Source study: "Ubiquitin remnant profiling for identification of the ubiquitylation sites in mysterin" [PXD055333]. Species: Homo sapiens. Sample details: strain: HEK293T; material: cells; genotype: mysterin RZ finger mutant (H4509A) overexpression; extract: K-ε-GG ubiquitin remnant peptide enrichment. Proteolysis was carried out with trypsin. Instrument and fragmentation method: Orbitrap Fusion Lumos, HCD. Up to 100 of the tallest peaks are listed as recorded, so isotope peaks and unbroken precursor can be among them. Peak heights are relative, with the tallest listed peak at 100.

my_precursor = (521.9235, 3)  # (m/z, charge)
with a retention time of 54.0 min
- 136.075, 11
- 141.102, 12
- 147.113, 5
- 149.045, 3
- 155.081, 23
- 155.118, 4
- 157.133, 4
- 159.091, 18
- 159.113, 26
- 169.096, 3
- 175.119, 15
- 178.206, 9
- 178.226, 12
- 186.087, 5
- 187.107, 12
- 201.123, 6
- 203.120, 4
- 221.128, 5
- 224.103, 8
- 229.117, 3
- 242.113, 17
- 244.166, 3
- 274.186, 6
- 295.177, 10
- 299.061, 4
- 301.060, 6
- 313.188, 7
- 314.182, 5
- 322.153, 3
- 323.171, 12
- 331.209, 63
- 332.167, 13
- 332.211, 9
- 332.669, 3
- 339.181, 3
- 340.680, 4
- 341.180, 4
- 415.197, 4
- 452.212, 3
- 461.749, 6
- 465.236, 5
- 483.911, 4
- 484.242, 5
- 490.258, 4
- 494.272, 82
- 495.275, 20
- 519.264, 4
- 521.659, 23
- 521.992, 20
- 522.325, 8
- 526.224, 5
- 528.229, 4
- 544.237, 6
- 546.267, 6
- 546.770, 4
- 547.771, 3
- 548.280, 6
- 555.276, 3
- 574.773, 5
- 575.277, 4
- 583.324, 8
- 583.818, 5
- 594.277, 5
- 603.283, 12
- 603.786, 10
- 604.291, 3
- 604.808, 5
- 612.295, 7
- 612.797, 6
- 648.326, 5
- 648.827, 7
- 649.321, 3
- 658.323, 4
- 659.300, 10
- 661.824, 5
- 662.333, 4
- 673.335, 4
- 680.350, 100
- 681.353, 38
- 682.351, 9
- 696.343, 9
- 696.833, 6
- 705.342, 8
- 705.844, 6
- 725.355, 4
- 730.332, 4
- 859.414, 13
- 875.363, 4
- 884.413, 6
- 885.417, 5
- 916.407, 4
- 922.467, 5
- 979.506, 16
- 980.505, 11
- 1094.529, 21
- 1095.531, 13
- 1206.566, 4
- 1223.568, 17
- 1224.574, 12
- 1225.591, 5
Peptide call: GPSVEDGK(gg)WYGVR
Posterior probability: 99%
PTMs: a diglycine remnant of ubiquitin on K8; Formula: C69H102N20O22; Calculated monoisotopic mass: 1562.7478 Da; Explained intensity: 70%; Cleavages seen: 11 of 12; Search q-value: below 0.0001; Protein match: Neurensin-2 (NRSN2, Q9GZP1); Position in protein: 14-26; Measured neutral mass: 1562.749 Da
Peak annotations: 175.119 y1 +R, 274.186 y2 +V, 331.209 y3 +G, 494.272 y4 +Y, 680.350 y5 +W, 340.680 y5(2+), 461.749 y6(2+) +K(gg), 979.506 y7 +G, 490.258 y7(2+), 1094.529 y8 +D, 1223.568 y9 +E, 612.295 y9(2+), 661.824 y10(2+) +V, 705.342 y11(2+) +S, 155.081 b2 +GP, 242.113 b3 +S, 884.413 b8, 314.182 y3-NH3, 332.167 y5-NH3(2+), 1206.566 y9-NH3, 603.283 y9-H2O(2+), 696.343 y11-H2O(2+), 696.833 y11-NH3(2+), 224.103 b3-H2O, 323.171 b4-H2O, 452.212 b5-H2O, 159.113 internal-SV-CO, 169.096 internal-SV-H2O, 187.107 internal-SV, 201.123 internal-VE-CO, 229.117 internal-VE, 528.229 internal-PSVED, 544.237 internal-EDGK(gg), 136.075 imm Y, 159.091 imm W, 332.211 y3 iso1, 332.669 y5-NH3(2+) iso1, 341.180 y5(2+) iso1, 495.275 y4 iso1, 603.786 y9-H2O(2+) iso1, 604.291 y9-H2O(2+) iso2, 612.797 y9(2+) iso1, 681.353 y5 iso1, 682.351 y5 iso2, 705.844 y11(2+) iso1, 885.417 b8 iso1, 980.505 y7 iso1, 1095.531 y8 iso1, 1224.574 y9 iso1